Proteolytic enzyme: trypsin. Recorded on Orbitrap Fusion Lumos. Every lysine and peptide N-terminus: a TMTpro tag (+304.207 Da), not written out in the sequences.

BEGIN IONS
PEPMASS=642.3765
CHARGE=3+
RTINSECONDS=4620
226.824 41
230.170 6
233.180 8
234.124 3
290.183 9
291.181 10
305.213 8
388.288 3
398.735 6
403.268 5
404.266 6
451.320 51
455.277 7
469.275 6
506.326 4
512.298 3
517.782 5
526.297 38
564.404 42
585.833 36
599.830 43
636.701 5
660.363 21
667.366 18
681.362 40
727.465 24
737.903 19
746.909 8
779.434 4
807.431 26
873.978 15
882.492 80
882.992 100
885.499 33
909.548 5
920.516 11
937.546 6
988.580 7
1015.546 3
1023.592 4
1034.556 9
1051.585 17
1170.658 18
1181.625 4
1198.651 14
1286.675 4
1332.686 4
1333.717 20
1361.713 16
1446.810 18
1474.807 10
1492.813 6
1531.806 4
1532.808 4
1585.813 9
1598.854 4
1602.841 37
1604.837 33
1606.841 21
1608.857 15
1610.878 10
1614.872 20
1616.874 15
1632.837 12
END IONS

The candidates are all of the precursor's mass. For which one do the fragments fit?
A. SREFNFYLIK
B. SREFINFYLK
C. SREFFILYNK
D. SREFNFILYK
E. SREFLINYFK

Pick B, SREFINFYLK.

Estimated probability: 0.99
Peak identities: 451.320 = y(1)+; 599.830 = b(7)++; 564.404 = y(2)+; 681.362 = b(8)++; 526.297 = b(6)++; 807.431 = b(4)-NH3+; 727.465 = y(3)+; 660.363 = b(3)-NH3+; 1333.717 = a(8)+; 737.903 = b(9)++; 1446.810 = a(9)+; 1170.658 = a(7)+; 1051.585 = b(6)+; 1361.713 = b(8)+; 1198.651 = b(7)+; 920.516 = b(5)-NH3+; 1474.807 = b(9)+; 1034.556 = b(6)-NH3+; 305.213 = cleaved tag; 988.580 = y(5)+; 937.546 = b(5)+; 469.275 = b(5)++; 517.782 = b(6)-NH3++; 636.701 = parent-NH3+++; 909.548 = a(5)+; 1181.625 = b(7)-NH3+; 1023.592 = a(6)+